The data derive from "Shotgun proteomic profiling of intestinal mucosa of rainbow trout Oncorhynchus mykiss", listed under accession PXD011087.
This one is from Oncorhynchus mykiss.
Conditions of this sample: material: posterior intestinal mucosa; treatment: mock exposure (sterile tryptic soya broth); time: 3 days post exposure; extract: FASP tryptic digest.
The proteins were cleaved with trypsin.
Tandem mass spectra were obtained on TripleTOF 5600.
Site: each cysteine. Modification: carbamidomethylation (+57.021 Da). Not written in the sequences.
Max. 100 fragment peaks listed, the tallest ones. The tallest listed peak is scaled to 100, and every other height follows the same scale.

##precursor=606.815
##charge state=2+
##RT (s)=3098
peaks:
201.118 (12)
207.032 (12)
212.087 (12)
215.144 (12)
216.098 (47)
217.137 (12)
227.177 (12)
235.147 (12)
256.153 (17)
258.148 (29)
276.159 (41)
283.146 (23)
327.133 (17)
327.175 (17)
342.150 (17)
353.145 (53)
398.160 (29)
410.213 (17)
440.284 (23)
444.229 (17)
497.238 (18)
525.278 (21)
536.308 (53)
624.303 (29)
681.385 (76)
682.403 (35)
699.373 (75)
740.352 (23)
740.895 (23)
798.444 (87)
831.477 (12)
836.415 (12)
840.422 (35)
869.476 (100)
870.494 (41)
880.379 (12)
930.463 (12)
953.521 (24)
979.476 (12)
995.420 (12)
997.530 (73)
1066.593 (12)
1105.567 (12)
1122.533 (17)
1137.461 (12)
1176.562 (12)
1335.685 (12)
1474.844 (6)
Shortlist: {"TNQAVYFLEK": "99%"}
Modifications: none; Molecular formula: C56H85N13O17; Explained intensity: 44%; Protein match: Aminopeptidase B (LOC110494181, A0A8C7QB39); Order taken from the database: T1-N2, F7-L8, E9-K10
Peak assignments: 216.098 -> b2, 258.148 -> y2-H2O, 276.159 -> y2, 327.133 -> b3-NH3, 398.160 -> b4-NH3, 497.238 -> b5-NH3, 536.308 -> y4, 699.373 -> y5, 798.444 -> y6, 869.476 -> y7, 997.530 -> y8